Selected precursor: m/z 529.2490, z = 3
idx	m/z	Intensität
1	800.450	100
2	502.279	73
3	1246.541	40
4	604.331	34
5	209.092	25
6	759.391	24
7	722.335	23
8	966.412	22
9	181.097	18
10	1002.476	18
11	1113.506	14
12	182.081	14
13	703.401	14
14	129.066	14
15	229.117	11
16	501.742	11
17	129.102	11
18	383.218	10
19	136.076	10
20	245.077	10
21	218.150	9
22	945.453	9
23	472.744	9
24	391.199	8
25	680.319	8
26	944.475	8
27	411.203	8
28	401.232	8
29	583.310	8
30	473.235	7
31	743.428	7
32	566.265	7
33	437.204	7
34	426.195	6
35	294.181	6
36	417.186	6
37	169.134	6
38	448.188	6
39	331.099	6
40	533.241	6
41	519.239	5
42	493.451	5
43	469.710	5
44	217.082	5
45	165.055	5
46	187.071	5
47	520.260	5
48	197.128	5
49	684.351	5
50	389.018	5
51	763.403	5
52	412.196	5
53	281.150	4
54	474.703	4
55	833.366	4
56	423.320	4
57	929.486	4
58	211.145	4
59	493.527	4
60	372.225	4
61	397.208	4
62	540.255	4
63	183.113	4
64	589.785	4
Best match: EPLDEGGEGGRHAVY
Certainty: 99%
Next best: n/a
PTMs: none
Formula: C67H100N20O25
Mass error: +5.2 ppm
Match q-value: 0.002
From protein: Disintegrin and metalloproteinase domain-containing protein 8 (ADAM8, P78325)
Taxon: Homo sapiens
Neutral mass: 1584.725 Da
Annotation: immonium Y (136.076); y1 (182.081); b2-18 (209.092); y2 (281.150); b4-18 (437.204); y9^2+ (473.235); y10^2+ (501.742); y11^2+ (566.265); y13^2+ (680.319); y7 (759.391); y9 (945.453); y10 (1002.476); y11-18 (1113.506); y12 (1246.541)

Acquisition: The sample comes from Homo sapiens. Sample conditions: strain: C1R.B*35:01; material: B-lymphoblastoid cells; genotype: transfected with HLA-B*35:01; treatment: uninfected; extract: HLA class I peptides immunopurified with W6/32 antibody; fraction: pool 2. Peptides analyzed as is, no protease digest. Run on Q Exactive.